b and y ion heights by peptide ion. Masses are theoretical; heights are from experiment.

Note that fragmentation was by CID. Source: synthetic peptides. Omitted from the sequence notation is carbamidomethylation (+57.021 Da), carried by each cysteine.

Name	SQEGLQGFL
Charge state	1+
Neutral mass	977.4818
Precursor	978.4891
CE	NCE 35
"464.250","14" = y4
"515.246","9" = b5
"577.334","2" = y5
"634.356","9" = y6
"643.305","26" = b6
"700.326","16" = b7
"763.398","27" = y7
"847.394","100" = b8
"891.457","1" = y8

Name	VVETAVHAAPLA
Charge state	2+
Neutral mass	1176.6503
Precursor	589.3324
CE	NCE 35
"300.192","46" = y3
"371.229","1" = y4
"439.740","1" = b9++
"442.266","1" = y5
"488.267","13" = b10++
"490.264","2" = y10++
"500.271","3" = b5
"544.809","18" = b11++
"579.325","5" = y6
"678.393","4" = y7
"749.430","1" = y8
"807.436","2" = b8
"850.478","3" = y9
"878.473","100" = b9
"979.521","5" = y10

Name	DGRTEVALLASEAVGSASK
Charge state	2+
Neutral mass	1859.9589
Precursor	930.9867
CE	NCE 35
"305.182","12" = y3
"329.157","12" = b3
"392.214","19" = y4
"430.204","6" = b4
"449.235","94" = y5
"478.264","12" = b9++
"513.783","38" = b10++
"548.304","94" = y6
"557.299","19" = b11++
"559.247","44" = b5
"566.814","6" = y12++
"602.333","12" = y13++
"619.341","69" = y7
"621.820","12" = b12++
"657.338","31" = b13++
"658.315","44" = b6
"716.388","6" = y15++
"729.353","44" = b7
"735.383","6" = b15++
"748.384","25" = y8
"766.912","12" = y16++
"778.899","6" = b16++
"814.418","25" = b17++
"835.416","81" = y9
"842.437","100" = b8
"844.963","38" = y17++
"857.934","19" = b18++
"906.453","100" = y10
"955.521","88" = b9
"1019.537","56" = y11
"1026.558","75" = b10
"1113.590","25" = b11
"1132.621","25" = y12
"1203.658","31" = y13
"1242.632","62" = b12
"1302.726","12" = y14
"1313.670","44" = b13
"1412.738","50" = b14
"1469.759","12" = b15
"1532.817","6" = y16
"1556.792","12" = b16
"1627.829","12" = b17

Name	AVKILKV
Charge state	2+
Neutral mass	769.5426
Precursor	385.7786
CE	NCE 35
"118.086","7" = y1
"171.113","32" = b2
"246.181","20" = y2
"299.208","5" = b3
"300.726","93" = y5++
"327.239","37" = b6++
"350.260","15" = y6++
"359.265","22" = y3
"412.292","25" = b4
"472.349","48" = y4
"525.376","43" = b5
"600.444","100" = y5
"653.471","29" = b6
"699.513","2" = y6

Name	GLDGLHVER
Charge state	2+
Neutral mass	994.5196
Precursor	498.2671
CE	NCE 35
"171.113","9" = b2
"175.119","9" = y1
"270.648","17" = y4++
"286.140","10" = b3
"304.162","19" = y2
"327.190","3" = y5++
"343.161","13" = b4
"355.701","75" = y6++
"403.230","36" = y3
"411.211","6" = b8++
"413.214","79" = y7++
"456.245","12" = b5
"469.756","7" = y8++
"540.289","100" = y4
"593.304","22" = b6
"653.373","12" = y5
"692.373","17" = b7
"710.394","31" = y6
"821.415","16" = b8
"825.421","45" = y7

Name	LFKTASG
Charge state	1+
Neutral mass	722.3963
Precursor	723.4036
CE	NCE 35
"261.160","4" = b2
"335.156","1" = y4
"389.255","27" = b3
"463.251","39" = y5
"490.302","47" = b4
"561.340","100" = b5
"610.320","6" = y6
"648.372","97" = b6

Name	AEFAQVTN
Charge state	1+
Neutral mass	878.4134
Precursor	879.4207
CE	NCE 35
"348.155","10" = b3
"419.193","9" = b4
"461.235","4" = y4
"532.273","5" = y5
"547.251","22" = b5
"646.320","100" = b6
"679.341","10" = y6
"747.367","50" = b7

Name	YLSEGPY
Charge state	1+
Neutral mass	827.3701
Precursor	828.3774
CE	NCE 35
"277.155","9" = b2
"279.134","49" = y2
"336.155","69" = y3
"364.187","8" = b3
"465.198","28" = y4
"493.229","28" = b4
"550.251","47" = b5
"552.230","100" = y5
"647.304","8" = b6
"665.314","6" = y6

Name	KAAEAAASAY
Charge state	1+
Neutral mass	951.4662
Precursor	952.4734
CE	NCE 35
"400.219","2" = b4
"471.256","6" = b5
"482.225","1" = y5
"542.293","15" = b6
"553.262","1" = y6
"613.330","34" = b7
"682.304","13" = y7
"700.362","36" = b8
"753.341","32" = y8
"771.400","100" = b9

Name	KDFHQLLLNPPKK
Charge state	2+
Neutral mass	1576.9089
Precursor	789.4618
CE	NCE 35
"244.129","3" = b2
"275.208","1" = y2
"372.261","8" = y3
"391.198","2" = b3
"469.313","74" = y4
"525.837","2" = y9++
"528.257","12" = b4
"583.356","20" = y5
"594.367","9" = y10++
"603.835","3" = b10++
"652.362","4" = b11++
"656.315","12" = b5
"667.901","34" = y11++
"696.440","20" = y6
"716.409","24" = b12++
"725.414","56" = y12++
"769.399","15" = b6
"809.524","21" = y7
"882.483","19" = b7
"922.608","29" = y8
"995.567","28" = b8
"1050.667","25" = y9
"1109.610","100" = b9
"1187.726","10" = y10
"1206.663","8" = b10
"1303.716","3" = b11
"1334.794","10" = y11
"1449.821","2" = y12

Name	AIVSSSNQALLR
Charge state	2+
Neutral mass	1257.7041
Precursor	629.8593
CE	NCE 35
"185.128","5" = b2
"284.197","12" = b3
"288.203","13" = y2
"371.229","10" = b4
"401.287","13" = y3
"444.749","3" = y8++
"458.261","5" = b5
"472.324","12" = y4
"488.265","15" = y9++
"537.799","100" = y10++
"545.293","6" = b6
"594.341","11" = y11++
"600.383","9" = y5
"659.336","2" = b7
"714.426","19" = y6
"787.394","5" = b8
"801.458","45" = y7
"858.432","7" = b9
"888.490","34" = y8
"971.516","10" = b10
"975.522","57" = y9
"1074.590","17" = y10
"1084.600","10" = b11

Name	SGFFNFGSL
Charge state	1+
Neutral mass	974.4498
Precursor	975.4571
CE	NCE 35
"292.129","6" = b3
"423.224","11" = y4
"439.198","3" = b4
"537.267","33" = y5
"553.241","38" = b5
"684.335","38" = y6
"700.309","100" = b6
"757.330","39" = b7
"831.404","20" = y7
"844.362","88" = b8
"888.425","12" = y8

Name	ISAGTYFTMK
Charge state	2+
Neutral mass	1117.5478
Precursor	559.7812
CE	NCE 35
"201.123","18" = b2
"272.160","2" = b3
"278.153","2" = y2
"329.182","2" = b4
"379.201","6" = y3
"430.230","3" = b5
"459.723","3" = y8++
"503.239","5" = y9++
"526.269","9" = y4
"593.293","2" = b6
"689.333","19" = y5
"740.361","2" = b7
"790.380","13" = y6
"841.409","1" = b8
"847.402","37" = y7
"918.439","100" = y8
"972.450","2" = b9
"1005.471","33" = y9